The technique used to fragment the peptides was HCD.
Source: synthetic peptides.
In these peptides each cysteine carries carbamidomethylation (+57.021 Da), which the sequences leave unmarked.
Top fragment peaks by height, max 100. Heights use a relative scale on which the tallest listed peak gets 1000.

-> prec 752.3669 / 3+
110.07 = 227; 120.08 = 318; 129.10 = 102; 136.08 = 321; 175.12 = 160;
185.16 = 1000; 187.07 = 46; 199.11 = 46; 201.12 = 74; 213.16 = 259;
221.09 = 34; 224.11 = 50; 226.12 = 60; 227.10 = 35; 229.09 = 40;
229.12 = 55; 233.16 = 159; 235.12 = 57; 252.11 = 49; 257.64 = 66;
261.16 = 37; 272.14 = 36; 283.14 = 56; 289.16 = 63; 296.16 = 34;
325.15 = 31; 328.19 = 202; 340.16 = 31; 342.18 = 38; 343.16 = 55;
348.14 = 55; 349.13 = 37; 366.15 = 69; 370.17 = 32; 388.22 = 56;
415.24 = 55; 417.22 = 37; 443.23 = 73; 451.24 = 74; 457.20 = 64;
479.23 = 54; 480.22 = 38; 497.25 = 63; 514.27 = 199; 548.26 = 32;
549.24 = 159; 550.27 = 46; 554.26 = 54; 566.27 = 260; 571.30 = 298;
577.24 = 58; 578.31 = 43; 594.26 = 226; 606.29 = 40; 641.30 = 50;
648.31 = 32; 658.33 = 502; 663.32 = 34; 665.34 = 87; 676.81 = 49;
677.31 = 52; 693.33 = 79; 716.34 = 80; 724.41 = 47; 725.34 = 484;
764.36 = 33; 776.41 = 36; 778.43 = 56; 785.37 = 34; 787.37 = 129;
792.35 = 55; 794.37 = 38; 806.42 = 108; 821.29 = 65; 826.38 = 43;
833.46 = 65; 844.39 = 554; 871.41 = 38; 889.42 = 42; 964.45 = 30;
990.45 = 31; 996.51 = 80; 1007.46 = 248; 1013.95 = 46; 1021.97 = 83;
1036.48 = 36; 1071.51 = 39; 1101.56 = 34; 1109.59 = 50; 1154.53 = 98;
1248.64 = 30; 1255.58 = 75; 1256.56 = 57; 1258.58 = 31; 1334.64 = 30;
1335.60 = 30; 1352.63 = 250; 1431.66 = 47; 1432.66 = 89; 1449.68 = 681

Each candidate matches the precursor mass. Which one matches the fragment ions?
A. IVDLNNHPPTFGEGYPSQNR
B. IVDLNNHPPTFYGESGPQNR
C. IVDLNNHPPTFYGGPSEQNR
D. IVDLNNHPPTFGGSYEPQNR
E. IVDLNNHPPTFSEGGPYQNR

(B)
Series b and y, matched ions: 19 for A, 25 for B, 20 for C, 21 for D and 18 for E.

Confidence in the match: firm, 99%
Interpreted peaks: a2 at 185.16 | y13 at 1449.68 | y8 at 844.39 | y6 at 658.33 | y13²⁺ at 725.34 | imm. Y at 136.08 | imm. F at 120.08 | y5 at 571.30 | b2 at 213.16 | y12 at 1352.63 | y9 at 1007.46 | imm. H at 110.07 | b3 at 328.19 | y4 at 514.27 | y1 at 175.12 | y7 at 787.37 | b7 at 806.42 | y10 at 1154.53 | y13-NH3 at 1432.66 | y18²⁺ at 1021.97 | y13-H2O²⁺ at 716.34 | y11 at 1255.58 | int(DL-CO) at 201.12 | b8-H2O²⁺ at 443.23 | int(NNH) at 366.15 | y4²⁺ at 257.64 | int(DLNN) at 457.20 | y2 at 289.16 | y4-NH3 at 497.25 | int(PQ) at 226.12 | int(HP) at 235.12 | a7 at 778.43 | int(GPQ) at 283.14 | int(DLN) at 343.16 | int(DL) at 229.12 | int(LNNH) at 479.23 | y5-NH3 at 554.26 | y12²⁺ M+1 at 677.31 | int(NH-CO) at 224.11 | y6-NH3 at 641.30 | y12²⁺ at 676.81 | int(NH) at 252.11 | y13-H2O at 1431.66 | int(GE) at 187.07 | int(PT) at 199.11 | y8-H2O at 826.38 | int(PPTFY) at 606.29 | int(NN) at 229.09 | y19²⁺ at 1071.51 | int(LNN) at 342.18 | b16²⁺ at 871.41 | y3 at 417.22 | y2-NH3 at 272.14 | int(PPT) at 296.16 | b10 at 1101.56 | int(YG) at 221.09 | int(SGPQ) at 370.17 | int(PQN) at 340.16 | b11 at 1248.64 | y12-NH3 at 1335.60 | y17²⁺ at 964.45